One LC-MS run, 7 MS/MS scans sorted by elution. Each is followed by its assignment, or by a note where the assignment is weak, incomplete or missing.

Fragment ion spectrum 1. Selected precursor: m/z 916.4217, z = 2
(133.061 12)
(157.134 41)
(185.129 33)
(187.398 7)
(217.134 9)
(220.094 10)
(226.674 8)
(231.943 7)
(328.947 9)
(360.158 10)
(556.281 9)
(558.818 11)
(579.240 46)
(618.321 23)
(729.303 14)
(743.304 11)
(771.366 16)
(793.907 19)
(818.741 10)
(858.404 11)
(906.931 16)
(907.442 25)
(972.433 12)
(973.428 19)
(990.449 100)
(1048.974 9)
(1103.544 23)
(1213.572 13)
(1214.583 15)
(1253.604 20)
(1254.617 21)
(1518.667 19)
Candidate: AIENGDEIPKGEPFDSN
How sure: probable, 90%
Lower-ranked matches: nothing close
Calculated mass: 1830.8272 Da
Precursor error: +0.9 ppm
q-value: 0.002
Protein: 5'-3' exoribonuclease 1 (XRN1, P22147)
Organism: Saccharomyces cerevisiae
Peak labels:
(133.061 12) (y(1))
(157.134 41) (a(2))
(185.129 33) (b(2))
(187.398 7) (unknown)
(217.134 9) (unknown)
(220.094 10) (y(2))
(226.674 8) (unknown)
(231.943 7) (unknown)
(328.947 9) (unknown)
(360.158 10) (int(PFD))
(556.281 9) (unknown)
(558.818 11) (unknown)
(579.240 46) (y(5))
(618.321 23) (unknown)
(729.303 14) (b(7))
(743.304 11) (unknown)
(771.366 16) (unknown)
(793.907 19) (unknown)
(818.741 10) (unknown)
(858.404 11) (unknown)
(906.931 16) (unknown)
(907.442 25) (unknown)
(972.433 12) (y(9)-H2O)
(973.428 19) (y(9)-NH3)
(990.449 100) (y(9))
(1048.974 9) (unknown)
(1103.544 23) (y(10))
(1213.572 13) (unknown)
(1214.583 15) (y(11)-H2O)
(1253.604 20) (b(12))
(1254.617 21) (b(12) M+1)
(1518.667 19) (y(14))

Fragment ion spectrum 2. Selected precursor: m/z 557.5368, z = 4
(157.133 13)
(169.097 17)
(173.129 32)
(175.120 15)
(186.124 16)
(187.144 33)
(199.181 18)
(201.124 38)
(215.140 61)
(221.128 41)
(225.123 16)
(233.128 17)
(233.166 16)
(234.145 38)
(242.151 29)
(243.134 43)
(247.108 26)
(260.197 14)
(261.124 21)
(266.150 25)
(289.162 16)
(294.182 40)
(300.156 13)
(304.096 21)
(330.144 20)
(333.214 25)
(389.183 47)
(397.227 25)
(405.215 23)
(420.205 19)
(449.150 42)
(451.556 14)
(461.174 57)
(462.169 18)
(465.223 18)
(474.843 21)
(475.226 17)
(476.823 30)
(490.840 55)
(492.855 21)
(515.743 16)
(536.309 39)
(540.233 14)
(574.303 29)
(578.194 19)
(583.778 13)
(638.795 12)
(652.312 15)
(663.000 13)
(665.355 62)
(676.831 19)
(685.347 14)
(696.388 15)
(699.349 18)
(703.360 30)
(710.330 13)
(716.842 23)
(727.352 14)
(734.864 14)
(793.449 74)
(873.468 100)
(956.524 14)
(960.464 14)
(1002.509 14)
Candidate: LQMDH[Carbamidomethyl]QAVKYYPSYIVSK
How sure: unlikely, 15%
Lower-ranked matches: LQMDHQAVK[Carbamidomethyl]YYPSYIVSK (unlikely, 15%); LQMD[Carbamidomethyl]HQAVKYYPSYIVSK (unlikely, 5%)
The site of the modification is ambiguous.
Peak labels for the first candidate:
(157.133 13) (unknown)
(169.097 17) (unknown)
(173.129 32) (unknown)
(175.120 15) (unknown)
(186.124 16) (unknown)
(187.144 33) (unknown)
(199.181 18) (unknown)
(201.124 38) (unknown)
(215.140 61) (y(4)-NH3^2+)
(221.128 41) (unknown)
(225.123 16) (b(2)-NH3)
(233.128 17) (unknown)
(233.166 16) (unknown)
(234.145 38) (y(2))
(242.151 29) (b(2))
(243.134 43) (unknown)
(247.108 26) (unknown)
(260.197 14) (unknown)
(261.124 21) (unknown)
(266.150 25) (unknown)
(289.162 16) (unknown)
(294.182 40) (unknown)
(300.156 13) (unknown)
(304.096 21) (unknown)
(330.144 20) (unknown)
(333.214 25) (y(3))
(389.183 47) (unknown)
(397.227 25) (y(7)^2+)
(405.215 23) (unknown)
(420.205 19) (unknown)
(449.150 42) (unknown)
(451.556 14) (unknown)
(461.174 57) (unknown)
(462.169 18) (unknown)
(465.223 18) (unknown)
(474.843 21) (unknown)
(475.226 17) (unknown)
(476.823 30) (unknown)
(490.840 55) (unknown)
(492.855 21) (unknown)
(515.743 16) (unknown)
(536.309 39) (unknown)
(540.233 14) (unknown)
(574.303 29) (unknown)
(578.194 19) (unknown)
(583.778 13) (unknown)
(638.795 12) (unknown)
(652.312 15) (unknown)
(663.000 13) (unknown)
(665.355 62) (y(11)-NH3^2+)
(676.831 19) (unknown)
(685.347 14) (unknown)
(696.388 15) (y(6))
(699.349 18) (unknown)
(703.360 30) (unknown)
(710.330 13) (unknown)
(716.842 23) (unknown)
(727.352 14) (unknown)
(734.864 14) (unknown)
(793.449 74) (y(7))
(873.468 100) (unknown)
(956.524 14) (unknown)
(960.464 14) (unknown)
(1002.509 14) (unknown)

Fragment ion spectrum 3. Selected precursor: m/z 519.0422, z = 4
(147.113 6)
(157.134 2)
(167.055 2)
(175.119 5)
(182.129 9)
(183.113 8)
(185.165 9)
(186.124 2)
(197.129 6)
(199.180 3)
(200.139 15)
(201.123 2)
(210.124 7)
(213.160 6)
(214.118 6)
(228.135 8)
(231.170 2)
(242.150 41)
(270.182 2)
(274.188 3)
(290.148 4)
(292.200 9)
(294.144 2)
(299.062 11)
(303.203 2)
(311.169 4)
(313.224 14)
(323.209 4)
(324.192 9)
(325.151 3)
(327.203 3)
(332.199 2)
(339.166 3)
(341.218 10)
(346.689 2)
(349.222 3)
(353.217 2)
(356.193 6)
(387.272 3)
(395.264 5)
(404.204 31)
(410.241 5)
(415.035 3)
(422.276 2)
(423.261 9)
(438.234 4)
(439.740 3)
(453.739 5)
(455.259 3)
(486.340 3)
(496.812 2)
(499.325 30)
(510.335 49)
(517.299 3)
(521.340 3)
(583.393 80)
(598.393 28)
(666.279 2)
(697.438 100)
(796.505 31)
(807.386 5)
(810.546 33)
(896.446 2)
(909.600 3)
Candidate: no confident match

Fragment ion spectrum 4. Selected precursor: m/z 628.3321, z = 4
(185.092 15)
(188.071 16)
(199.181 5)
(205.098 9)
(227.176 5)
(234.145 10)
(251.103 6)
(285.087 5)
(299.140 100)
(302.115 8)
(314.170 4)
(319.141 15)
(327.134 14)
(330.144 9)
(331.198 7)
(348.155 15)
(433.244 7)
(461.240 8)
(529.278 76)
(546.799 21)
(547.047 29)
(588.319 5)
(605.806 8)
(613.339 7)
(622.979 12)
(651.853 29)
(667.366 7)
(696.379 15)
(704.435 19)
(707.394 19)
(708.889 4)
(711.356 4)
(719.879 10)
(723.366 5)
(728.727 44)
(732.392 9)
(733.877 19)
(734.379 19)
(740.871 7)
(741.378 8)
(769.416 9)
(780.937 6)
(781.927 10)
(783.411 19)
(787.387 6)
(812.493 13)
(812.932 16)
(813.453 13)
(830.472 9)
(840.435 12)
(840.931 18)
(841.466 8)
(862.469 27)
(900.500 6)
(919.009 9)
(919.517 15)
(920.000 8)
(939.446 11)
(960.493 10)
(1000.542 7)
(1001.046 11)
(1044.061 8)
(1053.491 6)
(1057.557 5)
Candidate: YYPSYIVSKNM[Oxidation]HLH[Carbamidomethyl]PLFLSK
How sure: unlikely, 15%
Lower-ranked matches: YYPSYIVSKNM[Oxidation]H[Carbamidomethyl]LHPLFLSK (unlikely, 10%); YYPSYIVSK[Carbamidomethyl]NM[Oxidation]HLHPLFLSK (unlikely, 10%)
The site of the modification is ambiguous.
Peak labels for the first candidate:
(185.092 15) (unknown)
(188.071 16) (unknown)
(199.181 5) (unknown)
(205.098 9) (unknown)
(227.176 5) (unknown)
(234.145 10) (y(2))
(251.103 6) (unknown)
(285.087 5) (unknown)
(299.140 100) (a(2))
(302.115 8) (unknown)
(314.170 4) (unknown)
(319.141 15) (unknown)
(327.134 14) (b(2))
(330.144 9) (int(YPS-H2O))
(331.198 7) (unknown)
(348.155 15) (int(YPS))
(433.244 7) (unknown)
(461.240 8) (int(PSYI))
(529.278 76) (unknown)
(546.799 21) (y(18)^4+)
(547.047 29) (y(18)^4+ M+1)
(588.319 5) (unknown)
(605.806 8) (unknown)
(613.339 7) (unknown)
(622.979 12) (unknown)
(651.853 29) (unknown)
(667.366 7) (y(16)^3+)
(696.379 15) (y(17)^3+)
(704.435 19) (y(6))
(707.394 19) (unknown)
(708.889 4) (unknown)
(711.356 4) (unknown)
(719.879 10) (unknown)
(723.366 5) (unknown)
(728.727 44) (y(18)^3+)
(732.392 9) (unknown)
(733.877 19) (unknown)
(734.379 19) (unknown)
(740.871 7) (unknown)
(741.378 8) (unknown)
(769.416 9) (y(12)^2+)
(780.937 6) (y(13)-CH4SO^2+)
(781.927 10) (unknown)
(783.411 19) (unknown)
(787.387 6) (unknown)
(812.493 13) (unknown)
(812.932 16) (y(13)^2+)
(813.453 13) (unknown)
(830.472 9) (y(14)-CH4SO^2+)
(840.435 12) (unknown)
(840.931 18) (unknown)
(841.466 8) (unknown)
(862.469 27) (y(14)^2+)
(900.500 6) (unknown)
(919.009 9) (y(15)^2+)
(919.517 15) (y(15)^2+ M+1)
(920.000 8) (unknown)
(939.446 11) (unknown)
(960.493 10) (unknown)
(1000.542 7) (y(16)^2+)
(1001.046 11) (y(16)^2+ M+1)
(1044.061 8) (y(17)^2+)
(1053.491 6) (unknown)
(1057.557 5) (unknown)

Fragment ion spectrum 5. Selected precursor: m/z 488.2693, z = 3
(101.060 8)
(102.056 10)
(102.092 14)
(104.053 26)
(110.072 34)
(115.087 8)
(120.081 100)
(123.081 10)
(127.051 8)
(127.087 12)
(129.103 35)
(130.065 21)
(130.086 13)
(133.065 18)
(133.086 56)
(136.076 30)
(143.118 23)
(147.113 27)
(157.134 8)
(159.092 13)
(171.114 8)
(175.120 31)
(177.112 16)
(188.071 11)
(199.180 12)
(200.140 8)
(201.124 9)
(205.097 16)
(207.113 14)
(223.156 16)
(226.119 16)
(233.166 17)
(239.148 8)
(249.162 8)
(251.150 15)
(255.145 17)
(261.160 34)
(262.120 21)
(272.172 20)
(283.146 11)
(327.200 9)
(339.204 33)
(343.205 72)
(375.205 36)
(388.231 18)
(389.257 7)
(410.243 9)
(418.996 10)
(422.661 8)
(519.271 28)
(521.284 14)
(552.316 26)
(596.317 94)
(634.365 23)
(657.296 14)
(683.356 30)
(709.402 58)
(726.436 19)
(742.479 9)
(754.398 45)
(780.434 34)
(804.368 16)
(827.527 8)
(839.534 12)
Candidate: KIFYMAID[Dehydrated]GVAPR
How sure: probable, 85%
Lower-ranked matches: nothing close
Calculated mass: 1461.7802 Da
Precursor error: +4.0 ppm
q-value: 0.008
Protein: 5'-3' exoribonuclease 1 (XRN1, P22147)
Organism: Saccharomyces cerevisiae
Peak labels:
(101.060 8) (unknown)
(102.056 10) (unknown)
(102.092 14) (unknown)
(104.053 26) (immonium M)
(110.072 34) (unknown)
(115.087 8) (unknown)
(120.081 100) (immonium F)
(123.081 10) (unknown)
(127.051 8) (unknown)
(127.087 12) (unknown)
(129.103 35) (unknown)
(130.065 21) (unknown)
(130.086 13) (unknown)
(133.065 18) (unknown)
(133.086 56) (unknown)
(136.076 30) (immonium Y)
(143.118 23) (int(VA-CO))
(147.113 27) (unknown)
(157.134 8) (unknown)
(159.092 13) (unknown)
(171.114 8) (int(VA))
(175.120 31) (y(1))
(177.112 16) (unknown)
(188.071 11) (unknown)
(199.180 12) (unknown)
(200.140 8) (unknown)
(201.124 9) (unknown)
(205.097 16) (unknown)
(207.113 14) (unknown)
(223.156 16) (unknown)
(226.119 16) (unknown)
(233.166 17) (int(IF-CO))
(239.148 8) (unknown)
(249.162 8) (unknown)
(251.150 15) (unknown)
(255.145 17) (y(2)-NH3)
(261.160 34) (int(IF))
(262.120 21) (unknown)
(272.172 20) (y(2))
(283.146 11) (unknown)
(327.200 9) (unknown)
(339.204 33) (unknown)
(343.205 72) (y(3))
(375.205 36) (unknown)
(388.231 18) (unknown)
(389.257 7) (b(3))
(410.243 9) (unknown)
(418.996 10) (unknown)
(422.661 8) (unknown)
(519.271 28) (unknown)
(521.284 14) (unknown)
(552.316 26) (b(4))
(596.317 94) (y(6))
(634.365 23) (unknown)
(657.296 14) (unknown)
(683.356 30) (b(5))
(709.402 58) (y(7))
(726.436 19) (unknown)
(742.479 9) (unknown)
(754.398 45) (b(6))
(780.434 34) (y(8))
(804.368 16) (unknown)
(827.527 8) (unknown)
(839.534 12) (unknown)

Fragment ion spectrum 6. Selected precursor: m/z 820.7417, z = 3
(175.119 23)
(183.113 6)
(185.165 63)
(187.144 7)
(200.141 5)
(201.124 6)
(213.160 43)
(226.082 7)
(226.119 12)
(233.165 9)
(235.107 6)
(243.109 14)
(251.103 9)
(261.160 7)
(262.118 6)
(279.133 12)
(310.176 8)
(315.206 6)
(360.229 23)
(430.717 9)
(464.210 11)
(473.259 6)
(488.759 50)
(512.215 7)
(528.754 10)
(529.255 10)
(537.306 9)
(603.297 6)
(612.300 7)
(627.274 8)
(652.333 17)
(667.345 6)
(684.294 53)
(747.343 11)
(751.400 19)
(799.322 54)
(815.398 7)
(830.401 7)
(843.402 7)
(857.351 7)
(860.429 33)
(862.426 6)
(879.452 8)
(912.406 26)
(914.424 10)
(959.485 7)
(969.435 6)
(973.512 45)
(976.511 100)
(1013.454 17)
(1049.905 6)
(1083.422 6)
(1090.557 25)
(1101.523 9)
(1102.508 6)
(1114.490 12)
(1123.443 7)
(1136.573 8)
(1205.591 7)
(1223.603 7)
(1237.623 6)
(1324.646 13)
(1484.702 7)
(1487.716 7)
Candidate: NQFGK[Carbamidomethyl]DLIYSFNPQVDNLYK
How sure: unlikely, 30%
Lower-ranked matches: NQFGK[Carbamidomethyl]DLIYSFNPQVDNIYK (unlikely, 30%); NQFGKD[Carbamidomethyl]LIYSFNPQVDNLYK (unlikely, 15%)
Peak labels for the first candidate:
(175.119 23) (unknown)
(183.113 6) (unknown)
(185.165 63) (unknown)
(187.144 7) (unknown)
(200.141 5) (unknown)
(201.124 6) (unknown)
(213.160 43) (unknown)
(226.082 7) (b(2)-NH3)
(226.119 12) (int(PQ))
(233.165 9) (unknown)
(235.107 6) (int(SF))
(243.109 14) (b(2))
(251.103 9) (int(YS))
(261.160 7) (unknown)
(262.118 6) (int(FN))
(279.133 12) (unknown)
(310.176 8) (y(2))
(315.206 6) (unknown)
(360.229 23) (unknown)
(430.717 9) (b(7)^2+)
(464.210 11) (unknown)
(473.259 6) (unknown)
(488.759 50) (y(8)^2+)
(512.215 7) (int(YSFN))
(528.754 10) (unknown)
(529.255 10) (unknown)
(537.306 9) (y(4))
(603.297 6) (b(10)-H2O^2+)
(612.300 7) (b(10)^2+)
(627.274 8) (unknown)
(652.333 17) (y(5))
(667.345 6) (int(PQVDNL))
(684.294 53) (unknown)
(747.343 11) (b(6))
(751.400 19) (y(6))
(799.322 54) (unknown)
(815.398 7) (unknown)
(830.401 7) (unknown)
(843.402 7) (b(7)-NH3)
(857.351 7) (unknown)
(860.429 33) (b(7))
(862.426 6) (y(7)-NH3)
(879.452 8) (y(7))
(912.406 26) (unknown)
(914.424 10) (unknown)
(959.485 7) (y(8)-NH3)
(969.435 6) (unknown)
(973.512 45) (b(8))
(976.511 100) (y(8))
(1013.454 17) (unknown)
(1049.905 6) (unknown)
(1083.422 6) (unknown)
(1090.557 25) (y(9))
(1101.523 9) (unknown)
(1102.508 6) (unknown)
(1114.490 12) (unknown)
(1123.443 7) (unknown)
(1136.573 8) (b(9))
(1205.591 7) (b(10)-H2O)
(1223.603 7) (b(10))
(1237.623 6) (y(10))
(1324.646 13) (y(11))
(1484.702 7) (unknown)
(1487.716 7) (y(12))

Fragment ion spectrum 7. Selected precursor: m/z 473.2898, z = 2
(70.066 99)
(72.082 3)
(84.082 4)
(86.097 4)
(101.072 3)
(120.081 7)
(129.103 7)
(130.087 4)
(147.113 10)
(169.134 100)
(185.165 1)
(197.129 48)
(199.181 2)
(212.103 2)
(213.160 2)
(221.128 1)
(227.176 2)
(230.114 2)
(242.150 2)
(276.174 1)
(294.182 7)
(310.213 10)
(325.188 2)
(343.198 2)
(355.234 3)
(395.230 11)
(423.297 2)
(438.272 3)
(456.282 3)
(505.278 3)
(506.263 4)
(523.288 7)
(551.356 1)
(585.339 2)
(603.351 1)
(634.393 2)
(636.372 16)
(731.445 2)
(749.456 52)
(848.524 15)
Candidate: PVLLQTFK
How sure: confident, 99%
Lower-ranked matches: nothing close
Calculated mass: 944.5695 Da
Precursor error: -4.7 ppm
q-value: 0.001
Protein: 5'-3' exoribonuclease 1 (XRN1, P22147)
Organism: Saccharomyces cerevisiae
Peak labels:
(70.066 99) (immonium P)
(72.082 3) (immonium V)
(84.082 4) (immonium K-NH3)
(86.097 4) (immonium L/I)
(101.072 3) (immonium Q)
(120.081 7) (immonium F)
(129.103 7) (y(1)-H2O)
(130.087 4) (y(1)-NH3)
(147.113 10) (y(1))
(169.134 100) (a(2))
(185.165 1) (int(VL-CO))
(197.129 48) (b(2))
(199.181 2) (int(LL-CO))
(212.103 2) (int(QT-H2O))
(213.160 2) (int(VL))
(221.128 1) (unknown)
(227.176 2) (int(LL))
(230.114 2) (int(QT))
(242.150 2) (int(LQ))
(276.174 1) (unknown)
(294.182 7) (y(2))
(310.213 10) (b(3))
(325.188 2) (int(LQT-H2O))
(343.198 2) (int(LQT))
(355.234 3) (int(LLQ))
(395.230 11) (y(3))
(423.297 2) (b(4))
(438.272 3) (unknown)
(456.282 3) (int(LLQT))
(505.278 3) (y(4)-H2O)
(506.263 4) (y(4)-NH3)
(523.288 7) (y(4))
(551.356 1) (b(5))
(585.339 2) (unknown)
(603.351 1) (unknown)
(634.393 2) (b(6)-H2O)
(636.372 16) (y(5))
(731.445 2) (y(6)-H2O)
(749.456 52) (y(6))
(848.524 15) (y(7))

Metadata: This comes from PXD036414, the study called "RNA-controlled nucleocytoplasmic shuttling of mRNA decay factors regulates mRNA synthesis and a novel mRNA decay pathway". Organism of origin: Saccharomyces cerevisiae. Cleavage enzyme: trypsin. Measured on Q Exactive (HCD).